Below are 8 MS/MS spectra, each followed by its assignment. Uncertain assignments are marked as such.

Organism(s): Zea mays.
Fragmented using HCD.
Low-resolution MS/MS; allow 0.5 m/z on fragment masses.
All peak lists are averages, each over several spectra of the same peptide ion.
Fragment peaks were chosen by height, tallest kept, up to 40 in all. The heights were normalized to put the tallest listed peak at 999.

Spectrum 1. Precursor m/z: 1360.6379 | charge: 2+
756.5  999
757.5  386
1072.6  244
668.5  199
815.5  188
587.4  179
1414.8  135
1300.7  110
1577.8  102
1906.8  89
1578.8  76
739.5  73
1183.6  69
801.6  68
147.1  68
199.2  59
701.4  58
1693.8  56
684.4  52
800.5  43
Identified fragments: [(756.5, "y7+"), (757.5, "y7+ iso1"), (1072.6, "y11+"), (668.5, "b7+"), (815.5, "b8+"), (1414.8, "y14+"), (1300.7, "y13+"), (1577.8, "y15+"), (1578.8, "y15+ iso1"), (739.5, "y7-NH3+"), (1183.6, "y12-H2O+"), (147.1, "y1+")]
Leading candidate: LDPGATLFVNDYNVEGGSDPNATPEK
P(correct): 90%

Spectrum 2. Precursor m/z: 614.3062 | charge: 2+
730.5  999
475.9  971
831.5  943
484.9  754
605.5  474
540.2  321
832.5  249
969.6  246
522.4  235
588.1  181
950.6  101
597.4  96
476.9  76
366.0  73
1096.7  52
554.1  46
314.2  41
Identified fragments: [(730.5, "y6+"), (475.9, "y8-H2O++"), (831.5, "y7+"), (484.9, "y8++"), (605.5, "p-H2O++"), (832.5, "y7+ iso1"), (522.4, "y4+"), (950.6, "y8-H2O+"), (366.0, "y6++"), (1096.7, "y9+")]
Leading candidate: MQHTHATFVR
P(correct): 99%

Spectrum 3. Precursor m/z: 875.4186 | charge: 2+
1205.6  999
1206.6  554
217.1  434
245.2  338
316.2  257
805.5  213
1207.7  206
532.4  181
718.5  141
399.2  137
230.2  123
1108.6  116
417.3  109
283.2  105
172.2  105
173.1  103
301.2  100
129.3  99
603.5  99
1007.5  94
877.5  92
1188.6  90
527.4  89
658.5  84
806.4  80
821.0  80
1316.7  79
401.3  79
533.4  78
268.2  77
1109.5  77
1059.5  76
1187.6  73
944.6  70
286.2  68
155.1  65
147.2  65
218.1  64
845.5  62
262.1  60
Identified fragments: [(1205.6, "y11+"), (1206.6, "y11+ iso1"), (217.1, "a2+"), (245.2, "b2+"), (316.2, "b3+"), (805.5, "y7+"), (532.4, "y5+"), (718.5, "y6+"), (399.2, "b4-H2O+"), (1108.6, "y10+"), (417.3, "b4+"), (603.5, "y11++"), (1007.5, "y9+"), (1188.6, "y11-NH3+"), (527.4, "b5-H2O+"), (658.5, "y12-H2O++"), (806.4, "y7+ iso1"), (1316.7, "y12-NH3+"), (533.4, "y5+ iso1"), (1109.5, "y10+ iso1"), (1187.6, "y11-H2O+"), (147.2, "y1+"), (262.1, "y2+")]
Leading candidate: MLATQPTMASWGNVDK
P(correct): 99%

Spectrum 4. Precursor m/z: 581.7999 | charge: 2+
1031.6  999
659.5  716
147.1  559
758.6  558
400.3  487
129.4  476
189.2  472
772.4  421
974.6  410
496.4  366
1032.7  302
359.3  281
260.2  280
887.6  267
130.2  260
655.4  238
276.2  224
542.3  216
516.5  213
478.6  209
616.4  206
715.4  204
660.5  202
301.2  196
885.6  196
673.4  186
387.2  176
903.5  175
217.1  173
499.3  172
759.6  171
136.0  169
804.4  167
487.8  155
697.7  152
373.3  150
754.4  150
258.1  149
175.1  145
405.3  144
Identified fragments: [(1031.6, "y9+"), (659.5, "y5+"), (147.1, "y1+"), (758.6, "y6+"), (189.2, "b2+"), (974.6, "y8+"), (496.4, "y4+"), (1032.7, "y9+ iso1"), (359.3, "y3+"), (260.2, "y2+"), (887.6, "y7+"), (276.2, "b3+"), (516.5, "y9++"), (660.5, "y5+ iso1"), (387.2, "b4-H2O+"), (903.5, "b8+"), (759.6, "y6+ iso1"), (136.0, "Imm-Y"), (804.4, "b7+"), (487.8, "y8++"), (258.1, "b3-H2O+"), (405.3, "b4+")]
Leading candidate: MGSEVYHVLK
P(correct): 99%

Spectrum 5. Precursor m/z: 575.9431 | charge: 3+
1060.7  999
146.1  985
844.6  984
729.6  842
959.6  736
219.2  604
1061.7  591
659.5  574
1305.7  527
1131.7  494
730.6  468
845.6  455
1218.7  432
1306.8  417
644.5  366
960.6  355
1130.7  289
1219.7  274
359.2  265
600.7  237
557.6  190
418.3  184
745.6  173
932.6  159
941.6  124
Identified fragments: [(1060.7, "y9+"), (844.6, "y7+"), (729.6, "y6+"), (959.6, "y8+"), (219.2, "b2+"), (1061.7, "y9+ iso1"), (1305.7, "y12+"), (1131.7, "y10+"), (730.6, "y6+ iso1"), (845.6, "y7+ iso1"), (1218.7, "y11+"), (1306.8, "y12+ iso1"), (644.5, "y12-H2O++"), (960.6, "y8+ iso1"), (1219.7, "y11+ iso1"), (557.6, "y10-H2O++"), (745.6, "y14-H2O++"), (941.6, "y8-H2O+")]
Leading candidate: MSAMSSATDN[Deamidated]AIELRK
P(correct): 99%

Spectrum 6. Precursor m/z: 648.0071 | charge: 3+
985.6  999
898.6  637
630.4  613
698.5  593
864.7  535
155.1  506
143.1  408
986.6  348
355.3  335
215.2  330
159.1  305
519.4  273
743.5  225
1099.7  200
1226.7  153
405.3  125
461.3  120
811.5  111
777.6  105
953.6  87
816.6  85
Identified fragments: [(985.6, "y8+"), (898.6, "y7+ or b16++"), (698.5, "y5+"), (864.7, "y15++"), (986.6, "y8+ iso1"), (215.2, "b2+"), (159.1, "Imm-W"), (519.4, "y13-H2O+++"), (1226.7, "y10+"), (405.3, "y6-H2O++")]
Leading candidate: LTPGVTFQLSAELDHWK
P(correct): 90%

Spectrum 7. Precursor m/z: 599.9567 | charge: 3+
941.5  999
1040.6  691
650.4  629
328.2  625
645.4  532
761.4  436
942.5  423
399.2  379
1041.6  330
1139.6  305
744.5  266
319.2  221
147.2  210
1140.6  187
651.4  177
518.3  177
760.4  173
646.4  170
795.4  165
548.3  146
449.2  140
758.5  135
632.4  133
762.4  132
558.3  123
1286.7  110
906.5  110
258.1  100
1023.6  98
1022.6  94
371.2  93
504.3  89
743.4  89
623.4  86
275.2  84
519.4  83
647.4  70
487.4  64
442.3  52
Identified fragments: [(941.5, "y8+"), (1040.6, "y9+"), (650.4, "y6+"), (761.4, "y7-NH3+"), (942.5, "y8+ iso1"), (1041.6, "y9+ iso1"), (1139.6, "y10+"), (319.2, "y3+"), (147.2, "y1+"), (1140.6, "y10+ iso1"), (651.4, "y6+ iso1"), (758.5, "b7+"), (632.4, "y6-H2O+"), (762.4, "y7-NH3+ iso1"), (1286.7, "y11+"), (1022.6, "y9-H2O+")]
Leading candidate: LPDDAFVVYQGHHGDK
P(correct): 90%

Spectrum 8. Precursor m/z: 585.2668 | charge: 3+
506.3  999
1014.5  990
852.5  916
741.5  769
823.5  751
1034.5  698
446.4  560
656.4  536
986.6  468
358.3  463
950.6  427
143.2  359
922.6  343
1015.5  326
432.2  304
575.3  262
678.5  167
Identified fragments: [(506.3, "y4+"), (1014.5, "b8+"), (1034.5, "y8+"), (358.3, "b3-NH3+ or y3-NH3+"), (1015.5, "b8+ iso1"), (575.3, "y5-H2O+")]
Leading candidate: RAM[Oxidation]TPFMYFSMAER
P(correct): 40%
Competing matches: RAMTPFM[Oxidation]YFSMAER (20%)